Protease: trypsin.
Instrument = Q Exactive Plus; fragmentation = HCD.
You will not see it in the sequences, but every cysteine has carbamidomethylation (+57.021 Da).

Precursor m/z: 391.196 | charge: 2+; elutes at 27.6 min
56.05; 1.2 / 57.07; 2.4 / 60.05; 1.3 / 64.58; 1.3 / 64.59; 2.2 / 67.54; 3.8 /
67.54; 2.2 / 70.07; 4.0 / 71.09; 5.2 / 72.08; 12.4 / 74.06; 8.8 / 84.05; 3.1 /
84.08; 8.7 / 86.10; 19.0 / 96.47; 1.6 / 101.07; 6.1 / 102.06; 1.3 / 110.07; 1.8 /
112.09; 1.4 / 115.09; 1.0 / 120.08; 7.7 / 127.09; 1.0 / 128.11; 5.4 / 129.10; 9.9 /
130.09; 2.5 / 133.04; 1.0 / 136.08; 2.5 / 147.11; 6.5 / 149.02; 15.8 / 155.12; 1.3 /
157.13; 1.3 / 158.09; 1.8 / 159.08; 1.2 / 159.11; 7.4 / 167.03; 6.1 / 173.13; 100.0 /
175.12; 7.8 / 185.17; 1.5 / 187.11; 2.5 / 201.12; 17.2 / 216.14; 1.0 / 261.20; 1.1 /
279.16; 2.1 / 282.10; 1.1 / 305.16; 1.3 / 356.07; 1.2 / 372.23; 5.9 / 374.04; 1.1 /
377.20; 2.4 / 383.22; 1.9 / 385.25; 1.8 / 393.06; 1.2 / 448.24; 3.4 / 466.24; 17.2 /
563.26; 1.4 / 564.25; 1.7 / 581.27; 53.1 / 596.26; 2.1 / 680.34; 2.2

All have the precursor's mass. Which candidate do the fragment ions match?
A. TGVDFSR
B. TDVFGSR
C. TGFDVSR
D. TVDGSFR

It is D, TVDGSFR. Matches (b and y ions) = 3 for A, 3 for B, 3 for C and 5 for D.

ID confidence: 95%
Fragment ions: 60.05 is immonium S, 72.08 is immonium V, 74.06 is a1+, 112.09 is immonium R-NH3, 120.08 is immonium F, 158.09 is y1-NH3+, 173.13 is a2+, 175.12 is y1+, 201.12 is b2+, 305.16 is y2-NH3+, 448.24 is y4-H2O+, 466.24 is y4+, 564.25 is y5-NH3+, 581.27 is y5+, 680.34 is y6+